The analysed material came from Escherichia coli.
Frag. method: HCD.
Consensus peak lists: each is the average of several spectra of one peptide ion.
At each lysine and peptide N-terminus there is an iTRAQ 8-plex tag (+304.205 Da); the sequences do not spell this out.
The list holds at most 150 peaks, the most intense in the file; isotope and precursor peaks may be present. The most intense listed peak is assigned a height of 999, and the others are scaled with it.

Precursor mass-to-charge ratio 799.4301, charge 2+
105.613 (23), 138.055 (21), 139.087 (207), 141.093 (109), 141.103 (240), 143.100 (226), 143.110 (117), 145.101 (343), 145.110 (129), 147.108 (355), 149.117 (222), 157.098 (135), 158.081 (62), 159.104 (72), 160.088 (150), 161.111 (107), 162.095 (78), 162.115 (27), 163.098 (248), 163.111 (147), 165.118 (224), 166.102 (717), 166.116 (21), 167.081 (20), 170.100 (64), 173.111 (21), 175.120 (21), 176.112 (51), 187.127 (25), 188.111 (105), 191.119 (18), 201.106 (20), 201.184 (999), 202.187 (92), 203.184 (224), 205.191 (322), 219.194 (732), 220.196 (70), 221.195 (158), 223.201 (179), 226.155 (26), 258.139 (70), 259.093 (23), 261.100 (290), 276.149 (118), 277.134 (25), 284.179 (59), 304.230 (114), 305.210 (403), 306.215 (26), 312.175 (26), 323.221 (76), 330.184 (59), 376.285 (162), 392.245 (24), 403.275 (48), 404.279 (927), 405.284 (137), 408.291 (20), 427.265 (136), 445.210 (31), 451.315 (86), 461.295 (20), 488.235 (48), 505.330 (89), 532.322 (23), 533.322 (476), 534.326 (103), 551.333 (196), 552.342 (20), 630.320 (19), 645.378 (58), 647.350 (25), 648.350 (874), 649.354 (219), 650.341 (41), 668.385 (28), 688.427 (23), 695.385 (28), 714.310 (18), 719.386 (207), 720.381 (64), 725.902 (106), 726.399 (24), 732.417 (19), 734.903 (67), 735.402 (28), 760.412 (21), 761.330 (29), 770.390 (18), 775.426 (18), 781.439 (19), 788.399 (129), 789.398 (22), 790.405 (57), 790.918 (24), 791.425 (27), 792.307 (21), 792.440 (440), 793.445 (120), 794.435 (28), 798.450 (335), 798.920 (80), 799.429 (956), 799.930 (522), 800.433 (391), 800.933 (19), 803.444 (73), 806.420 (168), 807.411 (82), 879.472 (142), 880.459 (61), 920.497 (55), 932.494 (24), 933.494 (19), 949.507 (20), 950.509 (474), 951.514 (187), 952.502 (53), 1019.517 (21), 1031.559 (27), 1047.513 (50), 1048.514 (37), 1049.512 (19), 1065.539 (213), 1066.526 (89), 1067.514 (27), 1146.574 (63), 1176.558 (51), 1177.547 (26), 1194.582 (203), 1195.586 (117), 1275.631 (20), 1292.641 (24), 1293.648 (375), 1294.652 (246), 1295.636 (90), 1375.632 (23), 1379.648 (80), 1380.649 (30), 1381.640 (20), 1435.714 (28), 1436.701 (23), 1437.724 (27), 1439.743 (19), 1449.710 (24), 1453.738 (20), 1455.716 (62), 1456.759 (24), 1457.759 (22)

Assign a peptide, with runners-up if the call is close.
VEN[Deamidated]ASPKDE
How sure: high
Alternatives: nothing close

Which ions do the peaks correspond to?
695.385: y3 | 792.440: y4 | 879.472: y5 | 950.509: y6 | 1065.539: y7 | 1194.582: y8 | 404.279: b1 | 533.322: b2 | 648.350: b3 | 719.386: b4 | 806.420: b5 | 668.385: b7^2 | 725.902: b8^2 | 932.494: y6-H2O | 1176.558: y8-H2O | 1177.547: y8-NH3 | 376.285: a1 | 505.330: a2 | 790.918: parent-NH3^2 | 799.429: parent^2 | 645.378: PKD internal | 688.427: ASPK internal | 732.417: SPKD internal | 305.210: intact tag | 306.215: intact tag iso1 | 405.284: b1 iso1 | 534.326: b2 iso1 | 649.354: b3 iso1 | 720.381: b4 iso1 | 726.399: b8^2 iso1 | 791.425: parent-NH3^2 iso1 | 793.445: y4 iso1 | 794.435: y4 iso2 | 799.930: parent^2 iso1 | 800.433: parent^2 iso2 | 800.933: parent^2 iso3 | 807.411: b5 iso1 | 933.494: y6-H2O iso1 | 951.514: y6 iso1 | 952.502: y6 iso2 | 1066.526: y7 iso1 | 1067.514: y7 iso2 | 1195.586: y8 iso1

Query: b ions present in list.
b1, b2, b3, b4, b5, b7 and b8.

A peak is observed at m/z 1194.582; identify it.
It is y8 at m/z 1194.582: the last 8 residues (ENASPKDE), charge 1+.